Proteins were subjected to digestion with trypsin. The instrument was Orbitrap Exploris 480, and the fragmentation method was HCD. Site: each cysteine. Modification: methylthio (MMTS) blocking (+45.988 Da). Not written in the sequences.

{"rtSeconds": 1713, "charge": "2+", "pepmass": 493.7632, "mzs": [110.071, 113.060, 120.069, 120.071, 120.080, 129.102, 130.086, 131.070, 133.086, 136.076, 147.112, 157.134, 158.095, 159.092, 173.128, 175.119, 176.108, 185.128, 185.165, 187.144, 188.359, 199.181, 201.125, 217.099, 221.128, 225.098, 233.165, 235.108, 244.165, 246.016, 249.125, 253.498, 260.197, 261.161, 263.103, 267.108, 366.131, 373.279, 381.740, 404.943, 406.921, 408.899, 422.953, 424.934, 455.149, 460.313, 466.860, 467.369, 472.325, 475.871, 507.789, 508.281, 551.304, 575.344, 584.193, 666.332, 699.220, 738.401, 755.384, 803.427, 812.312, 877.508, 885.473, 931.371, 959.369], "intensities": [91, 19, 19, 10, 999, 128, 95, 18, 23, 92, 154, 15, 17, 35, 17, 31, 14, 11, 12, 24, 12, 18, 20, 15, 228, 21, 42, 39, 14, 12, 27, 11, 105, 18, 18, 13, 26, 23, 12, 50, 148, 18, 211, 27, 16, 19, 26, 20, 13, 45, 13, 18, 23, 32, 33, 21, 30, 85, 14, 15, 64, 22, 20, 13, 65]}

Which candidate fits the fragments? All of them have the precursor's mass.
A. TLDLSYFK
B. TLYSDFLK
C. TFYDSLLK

The answer is TFYDSLLK, option C. Per candidate, the matched b and y ions number 2 for A, 3 for B and 8 for C.

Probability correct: 0.99
Fragment ions:
| m/z | ion |
|---|---|
| 147.112 | y1 |
| 260.197 | y2 |
| 373.279 | y3 |
| 460.313 | y4 |
| 575.344 | y5 |
| 738.401 | y6 |
| 885.473 | y7 |
| 249.125 | b2 |
| 129.102 | y1-H2O |
| 130.086 | y1-NH3 |
| 221.128 | a2 |
| 173.128 | int(SL-CO) |
| 201.125 | int(SL) |
| 366.131 | int(YDS) |
| 120.080 | imm. F |
| 136.076 | imm. Y |